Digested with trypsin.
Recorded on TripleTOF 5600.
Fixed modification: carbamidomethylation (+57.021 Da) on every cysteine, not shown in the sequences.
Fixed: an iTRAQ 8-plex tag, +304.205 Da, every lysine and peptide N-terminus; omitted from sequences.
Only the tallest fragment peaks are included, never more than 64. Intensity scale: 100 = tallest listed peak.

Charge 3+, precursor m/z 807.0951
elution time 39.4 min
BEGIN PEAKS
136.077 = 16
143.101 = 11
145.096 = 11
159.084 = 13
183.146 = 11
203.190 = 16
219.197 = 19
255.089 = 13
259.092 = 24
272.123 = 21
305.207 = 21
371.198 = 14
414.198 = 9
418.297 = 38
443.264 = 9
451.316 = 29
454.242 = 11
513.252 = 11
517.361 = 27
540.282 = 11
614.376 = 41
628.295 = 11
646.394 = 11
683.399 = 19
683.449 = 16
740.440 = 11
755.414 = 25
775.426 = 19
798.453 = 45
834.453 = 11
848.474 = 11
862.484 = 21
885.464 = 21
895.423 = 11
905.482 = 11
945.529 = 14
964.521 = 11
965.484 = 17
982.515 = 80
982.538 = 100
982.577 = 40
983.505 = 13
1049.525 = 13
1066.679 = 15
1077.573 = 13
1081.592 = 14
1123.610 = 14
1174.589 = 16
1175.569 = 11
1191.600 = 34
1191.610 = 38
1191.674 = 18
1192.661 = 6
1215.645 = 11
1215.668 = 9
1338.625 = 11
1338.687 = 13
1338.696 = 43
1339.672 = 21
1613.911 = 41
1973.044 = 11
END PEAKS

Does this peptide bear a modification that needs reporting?
Yes, the following: deamidation on N13.

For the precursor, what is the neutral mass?
By the relation M = (m/z − 1.00728) × 3, M is 2418.263 Da.

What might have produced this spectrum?
LVEESTNNFVPSN[Deamidated]GALGPIR
Posterior probability: 90%

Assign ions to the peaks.
b1 418.297; b2 517.361; y8 798.453; b5 862.484; y9 885.464; b6-H2O 945.529; y10-H2O 964.521; y10 982.538; b7 1077.573; y11 1081.592; b8-NH3 1174.589; b8 1191.610; b9 1338.687

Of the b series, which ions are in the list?
b1, b2, b5, b7, b8 and b9.

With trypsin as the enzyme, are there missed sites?
Zero.

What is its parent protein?
N-alpha-acetyltransferase (Ahy_B09g094773, A0A444XCT0), residues 790 to 809; it is shared, with other genes numbering 1.

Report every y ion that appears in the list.
y8, y9, y10 and y11.